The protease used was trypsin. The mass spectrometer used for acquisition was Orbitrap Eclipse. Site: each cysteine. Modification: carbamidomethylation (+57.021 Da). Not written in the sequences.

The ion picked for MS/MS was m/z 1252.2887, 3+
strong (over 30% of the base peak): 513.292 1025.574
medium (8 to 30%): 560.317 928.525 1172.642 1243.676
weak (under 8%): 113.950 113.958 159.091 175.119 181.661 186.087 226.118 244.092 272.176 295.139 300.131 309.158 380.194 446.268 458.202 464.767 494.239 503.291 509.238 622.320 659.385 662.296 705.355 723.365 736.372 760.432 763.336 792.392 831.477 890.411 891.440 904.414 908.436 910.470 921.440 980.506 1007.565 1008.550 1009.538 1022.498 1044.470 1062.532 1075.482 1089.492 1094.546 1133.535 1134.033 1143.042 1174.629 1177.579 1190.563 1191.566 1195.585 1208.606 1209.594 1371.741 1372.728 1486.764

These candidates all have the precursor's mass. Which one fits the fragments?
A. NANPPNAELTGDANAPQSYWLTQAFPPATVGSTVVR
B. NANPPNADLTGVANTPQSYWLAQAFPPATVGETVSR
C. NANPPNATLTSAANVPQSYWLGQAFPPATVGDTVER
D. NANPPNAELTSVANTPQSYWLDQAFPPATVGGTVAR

Final answer: D, NANPPNAELTSVANTPQSYWLDQAFPPATVGGTVAR. b and y ions matched: 6 for A, 4 for B, 5 for C and 21 for D.

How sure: confident
Marked peaks: [(175.119, "y(1)"), (446.268, "y(4)"), (503.291, "y(5)"), (560.317, "y(6)"), (659.385, "y(7)"), (760.432, "y(8)"), (831.477, "y(9)"), (928.525, "y(10)"), (464.767, "y(10)²⁺"), (1025.574, "y(11)"), (513.292, "y(11)²⁺"), (1172.642, "y(12)"), (1243.676, "y(13)"), (1371.741, "y(14)"), (1486.764, "y(15)"), (186.087, "b(2)"), (300.131, "b(3)"), (494.239, "b(5)"), (921.440, "b(9)"), (1022.498, "b(10)"), (1208.606, "b(12)"), (1007.565, "y(11)-H2O"), (1008.550, "y(11)-NH3"), (662.296, "b(7)-NH3"), (904.414, "b(9)-NH3"), (1190.563, "b(12)-H2O"), (1191.566, "b(12)-NH3"), (226.118, "int. PQ"), (244.092, "int. DQ"), (309.158, "int. NPP"), (380.194, "int. ANPP"), (509.238, "int. PPNAE"), (622.320, "int. PPNAEL"), (159.091, "imm(W)")]